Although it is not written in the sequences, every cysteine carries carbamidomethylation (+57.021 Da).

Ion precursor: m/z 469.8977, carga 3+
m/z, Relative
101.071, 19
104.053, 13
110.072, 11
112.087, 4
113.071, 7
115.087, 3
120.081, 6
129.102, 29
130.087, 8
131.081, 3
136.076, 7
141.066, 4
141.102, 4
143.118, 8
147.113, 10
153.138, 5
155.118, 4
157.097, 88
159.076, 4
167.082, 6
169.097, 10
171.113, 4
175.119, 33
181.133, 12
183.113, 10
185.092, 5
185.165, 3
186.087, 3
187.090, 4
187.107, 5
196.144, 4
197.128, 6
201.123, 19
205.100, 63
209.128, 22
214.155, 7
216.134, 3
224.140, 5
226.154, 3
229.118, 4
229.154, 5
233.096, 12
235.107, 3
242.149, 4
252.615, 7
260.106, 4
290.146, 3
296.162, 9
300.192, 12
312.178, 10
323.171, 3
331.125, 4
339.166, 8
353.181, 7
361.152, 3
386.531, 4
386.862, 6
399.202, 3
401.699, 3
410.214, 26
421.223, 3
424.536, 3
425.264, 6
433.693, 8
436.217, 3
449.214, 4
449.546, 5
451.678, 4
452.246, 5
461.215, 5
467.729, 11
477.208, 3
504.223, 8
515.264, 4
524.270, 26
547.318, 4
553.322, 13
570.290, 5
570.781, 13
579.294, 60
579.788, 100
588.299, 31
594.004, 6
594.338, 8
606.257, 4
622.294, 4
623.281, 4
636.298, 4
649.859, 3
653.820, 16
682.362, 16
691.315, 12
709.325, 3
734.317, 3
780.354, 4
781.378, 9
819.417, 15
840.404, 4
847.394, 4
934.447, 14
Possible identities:
1. TMQLDHEQLHR | 0.99
Modifications: none
Calculated monoisotopic mass: 1406.6725 Da
Share of listed intensity explained: 52%
Order taken from the database: none
Fragment ions: 101.071: immonium Q | 104.053: immonium M | 110.072: immonium H | 112.087: immonium R-NH3 | 175.119: y1 | 201.123: internal LD-CO | 205.100: a2 | 214.155: internal QL-CO | 229.118: internal LD | 233.096: b2 | 242.149: internal QL | 260.106: internal MQ | 312.178: y2 | 361.152: b3 | 401.699: y6-NH3 2+ | 410.214: y6 2+ | 425.264: y3 | 436.217: y10 3+ | 467.729: y7 2+ | 515.264: y8-H2O 2+ | 524.270: y8 2+ | 553.322: y4 | 579.294: y9-H2O 2+ | 579.788: y9-NH3 2+ | 588.299: y9 2+ | 653.820: y10 2+ | 682.362: y5 | 819.417: y6 | 934.447: y7

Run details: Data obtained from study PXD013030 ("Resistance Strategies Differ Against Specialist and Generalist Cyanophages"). Sample details: organism: Synechococcus; treatment: uninfected. Peptides were generated by digestion with trypsin. Run on Q Exactive, fragmented with HCD.